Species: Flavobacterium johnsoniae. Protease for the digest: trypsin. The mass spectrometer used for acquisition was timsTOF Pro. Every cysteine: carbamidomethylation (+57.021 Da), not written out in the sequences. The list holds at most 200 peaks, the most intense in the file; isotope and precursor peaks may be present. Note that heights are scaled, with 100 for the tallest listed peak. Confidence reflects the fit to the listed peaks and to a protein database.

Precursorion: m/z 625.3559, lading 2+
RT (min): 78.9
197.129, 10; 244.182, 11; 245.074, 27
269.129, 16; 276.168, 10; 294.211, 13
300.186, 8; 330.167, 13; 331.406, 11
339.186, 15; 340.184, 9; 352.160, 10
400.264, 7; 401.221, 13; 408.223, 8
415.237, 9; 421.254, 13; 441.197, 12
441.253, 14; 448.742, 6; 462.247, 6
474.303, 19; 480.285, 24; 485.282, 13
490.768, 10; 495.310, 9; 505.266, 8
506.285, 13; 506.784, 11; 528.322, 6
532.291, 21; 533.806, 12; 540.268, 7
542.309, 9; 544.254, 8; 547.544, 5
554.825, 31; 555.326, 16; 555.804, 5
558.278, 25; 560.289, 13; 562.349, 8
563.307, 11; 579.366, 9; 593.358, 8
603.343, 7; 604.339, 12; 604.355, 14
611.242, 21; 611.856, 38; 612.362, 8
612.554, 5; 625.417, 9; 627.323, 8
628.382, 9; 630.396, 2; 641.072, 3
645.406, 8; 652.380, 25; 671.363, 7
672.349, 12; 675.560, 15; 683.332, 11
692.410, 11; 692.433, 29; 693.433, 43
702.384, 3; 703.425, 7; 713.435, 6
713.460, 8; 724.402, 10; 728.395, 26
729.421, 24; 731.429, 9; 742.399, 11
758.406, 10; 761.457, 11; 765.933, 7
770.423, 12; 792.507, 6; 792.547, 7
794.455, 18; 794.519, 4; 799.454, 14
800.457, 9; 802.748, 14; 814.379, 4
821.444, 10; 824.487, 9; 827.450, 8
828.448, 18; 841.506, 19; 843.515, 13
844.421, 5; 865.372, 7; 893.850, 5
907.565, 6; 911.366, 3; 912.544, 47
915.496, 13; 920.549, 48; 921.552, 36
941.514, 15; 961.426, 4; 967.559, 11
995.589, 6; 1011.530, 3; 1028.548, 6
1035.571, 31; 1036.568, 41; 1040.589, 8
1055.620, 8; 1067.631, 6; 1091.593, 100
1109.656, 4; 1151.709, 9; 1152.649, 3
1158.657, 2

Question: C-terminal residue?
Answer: The residue is lysine (K).

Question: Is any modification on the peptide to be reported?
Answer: No modification to report.

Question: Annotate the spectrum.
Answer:
ion	m/z
b2-H2O	197.129
b3	330.167
b4-H2O	441.197
y4	480.285
b5-H2O	540.268
b5	558.278
b6	671.363
y6	692.433
b7	770.423
y8	920.549
y8 iso1	921.552
y9	1035.571

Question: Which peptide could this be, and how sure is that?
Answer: TLDEVLVSVFK
Match confidence: high
Other contenders: none in contention